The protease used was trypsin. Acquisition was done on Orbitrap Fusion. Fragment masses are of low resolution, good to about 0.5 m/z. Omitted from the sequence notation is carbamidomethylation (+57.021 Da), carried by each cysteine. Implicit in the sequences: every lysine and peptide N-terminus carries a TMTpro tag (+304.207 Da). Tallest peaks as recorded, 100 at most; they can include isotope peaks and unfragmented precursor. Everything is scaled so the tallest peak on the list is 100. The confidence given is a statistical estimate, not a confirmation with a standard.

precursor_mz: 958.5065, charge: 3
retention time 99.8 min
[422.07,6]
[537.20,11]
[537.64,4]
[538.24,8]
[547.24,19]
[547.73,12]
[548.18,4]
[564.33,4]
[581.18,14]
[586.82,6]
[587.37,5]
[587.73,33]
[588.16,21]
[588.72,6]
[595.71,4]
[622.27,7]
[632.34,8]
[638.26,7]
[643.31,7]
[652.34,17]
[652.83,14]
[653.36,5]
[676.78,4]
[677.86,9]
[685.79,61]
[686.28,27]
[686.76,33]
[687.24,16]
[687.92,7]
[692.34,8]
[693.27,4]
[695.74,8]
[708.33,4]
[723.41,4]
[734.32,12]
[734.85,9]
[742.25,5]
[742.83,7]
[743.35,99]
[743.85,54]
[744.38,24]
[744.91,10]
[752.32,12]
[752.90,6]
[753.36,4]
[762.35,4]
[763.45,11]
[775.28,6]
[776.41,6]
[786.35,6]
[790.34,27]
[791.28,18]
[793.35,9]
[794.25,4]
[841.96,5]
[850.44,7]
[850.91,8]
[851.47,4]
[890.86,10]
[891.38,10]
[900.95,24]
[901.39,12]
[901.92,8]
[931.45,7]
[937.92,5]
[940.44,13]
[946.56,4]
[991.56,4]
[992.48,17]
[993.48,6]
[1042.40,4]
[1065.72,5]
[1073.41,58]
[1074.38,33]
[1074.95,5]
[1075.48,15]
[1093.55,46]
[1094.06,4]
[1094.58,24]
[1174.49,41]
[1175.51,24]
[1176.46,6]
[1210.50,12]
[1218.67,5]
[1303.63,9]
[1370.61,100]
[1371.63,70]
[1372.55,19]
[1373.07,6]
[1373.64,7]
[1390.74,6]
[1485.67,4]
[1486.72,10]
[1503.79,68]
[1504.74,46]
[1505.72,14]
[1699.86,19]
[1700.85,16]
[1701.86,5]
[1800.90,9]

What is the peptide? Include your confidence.
DIVMTQTPLSLPVTPGEPASISCR - 99%

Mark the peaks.
- y3, 422.07
- y10(2+), 537.20
- b7(2+), 547.24
- y11(2+), 587.73
- y5, 622.27
- b3, 632.34
- b9(2+), 652.34
- y13-H2O(2+), 676.78
- y13(2+), 685.79
- y14(2+), 742.25
- b4, 763.45
- y15(2+), 786.35
- y7, 790.34
- y7 13C, 791.28
- b13(2+), 850.91
- y17(2+), 890.86
- b14(2+), 900.95
- b15-H2O(2+), 940.44
- b6, 992.48
- b6 13C, 993.48
- y10, 1073.41
- y10 13C, 1074.38
- b7, 1093.55
- y11, 1174.49
- y11 13C, 1175.51
- b9, 1303.63
- y13, 1370.61
- y13 13C, 1371.63
- b10, 1390.74
- b11-NH3, 1486.72
- b11, 1503.79
- b11 13C, 1504.74
- b13, 1699.86
- b13 13C, 1700.85
- b14, 1800.90